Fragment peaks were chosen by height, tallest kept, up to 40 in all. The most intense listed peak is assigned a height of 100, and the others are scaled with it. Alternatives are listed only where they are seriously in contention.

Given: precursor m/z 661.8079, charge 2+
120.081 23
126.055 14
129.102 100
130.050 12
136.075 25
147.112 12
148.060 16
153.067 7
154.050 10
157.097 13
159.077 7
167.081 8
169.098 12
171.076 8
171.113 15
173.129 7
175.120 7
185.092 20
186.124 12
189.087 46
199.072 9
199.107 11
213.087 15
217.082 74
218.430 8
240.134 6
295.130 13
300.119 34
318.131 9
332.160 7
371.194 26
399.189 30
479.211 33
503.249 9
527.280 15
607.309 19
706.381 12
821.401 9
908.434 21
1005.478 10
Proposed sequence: SETPSDVKPSFE (almost certain, 99%)
Modified residues: none
Formula: C57H87N13O23
Monoisotopic mass: 1321.6038 Da
Precursor mass error: -1.9 ppm
Share of listed intensity explained: 63%
Cleavages seen: 9 of 11
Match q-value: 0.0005
Peptide ends: one end was not made by the enzyme
Residues whose order the peaks leave open: S1-E2, P9-S10
Matched peaks: 148.060: y1, 295.130: y2, 479.211: y4, 607.309: y5, 706.381: y6, 821.401: y7, 908.434: y8, 1005.478: y9, 503.249: y9++, 217.082: b2, 318.131: b3, 130.050: y1-H2O, 199.072: b2-H2O, 300.119: b3-H2O, 189.087: a2, 157.097: int PS-CO, 167.081: int PS-H2O, 171.113: int TP-CO, 185.092: int PS, 199.107: int TP, 332.160: int PSF, 399.189: int PSDV, 527.280: int PSDVK, 120.081: immonium F

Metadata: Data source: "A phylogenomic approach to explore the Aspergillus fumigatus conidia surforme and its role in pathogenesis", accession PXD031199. Trypsin shaving of the conidial surface of four Aspergillus species (A. fumigatus, A. fischeri, A. oerlinghausenensis, A. lentulus) in resting and swollen (4 h germinated) conidia. The aim is to find surface proteins unique to A. fumigatus. Three biological replicates per species. The sample: material: conidial surface peptides (trypsin shaving); medium: potato dextrose agar. Proteins were digested with trypsin. Instrument used: Q Exactive HF.